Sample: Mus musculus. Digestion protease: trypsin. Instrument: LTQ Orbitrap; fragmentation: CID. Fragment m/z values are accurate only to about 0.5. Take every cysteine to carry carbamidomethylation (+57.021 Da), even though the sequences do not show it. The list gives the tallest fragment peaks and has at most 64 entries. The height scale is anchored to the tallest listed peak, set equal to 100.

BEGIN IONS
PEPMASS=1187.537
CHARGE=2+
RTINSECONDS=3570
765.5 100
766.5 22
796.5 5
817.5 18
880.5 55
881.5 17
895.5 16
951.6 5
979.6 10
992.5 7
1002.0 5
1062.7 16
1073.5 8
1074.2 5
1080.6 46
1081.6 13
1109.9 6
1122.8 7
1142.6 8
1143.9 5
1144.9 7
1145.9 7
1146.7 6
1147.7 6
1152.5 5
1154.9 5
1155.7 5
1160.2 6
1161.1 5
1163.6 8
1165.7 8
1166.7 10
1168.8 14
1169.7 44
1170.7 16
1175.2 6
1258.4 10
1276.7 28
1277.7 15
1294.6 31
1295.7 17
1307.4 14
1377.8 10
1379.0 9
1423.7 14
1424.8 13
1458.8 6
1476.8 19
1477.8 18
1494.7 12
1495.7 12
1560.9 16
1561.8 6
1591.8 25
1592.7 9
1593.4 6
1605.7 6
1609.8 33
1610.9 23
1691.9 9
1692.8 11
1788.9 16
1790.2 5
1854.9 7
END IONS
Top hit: EVYQYMHETITVN[Deamidated]GCPEFR
Confidence in the match: 99%
Could also be: n/a
Mods: deamidation on N13 | Monoisotopic mass: 2373.0406 Da | Matched intensity: 63% | Cleavages seen: 9 of 18 | Protein's organism: Mus musculus
Peaks accounted for:
m/z 765.5: y(6)
m/z 880.5: y(7)
m/z 1080.6: y(9) or b(8)
m/z 1609.8: b(13)
m/z 1294.6: y(11)
m/z 1276.7: b(10)-H2O or y(11)-H2O
m/z 1591.8: b(13)-H2O
m/z 1610.9: b(13) iso1
m/z 766.5: y(6) iso1
m/z 1476.8: b(12)-H2O
m/z 1295.7: y(11) iso1
m/z 881.5: y(7) iso1
m/z 1560.9: y(13)
m/z 1062.7: b(8)-H2O or y(9)-H2O
m/z 1423.7: y(12)
m/z 1424.8: y(12) iso1
m/z 1495.7: b(12) iso1
m/z 1494.7: b(12)
m/z 1692.8: y(14) iso1
m/z 1377.8: b(11)-H2O
m/z 979.6: y(8)
m/z 1691.9: y(14)
m/z 1592.7: b(13)-H2O iso1
m/z 1163.6: b(9)-H2O
m/z 1073.5: y(17)++
m/z 1854.9: y(15)
m/z 1561.8: y(13) iso1
m/z 796.5: b(6)-H2O
m/z 951.6: b(7)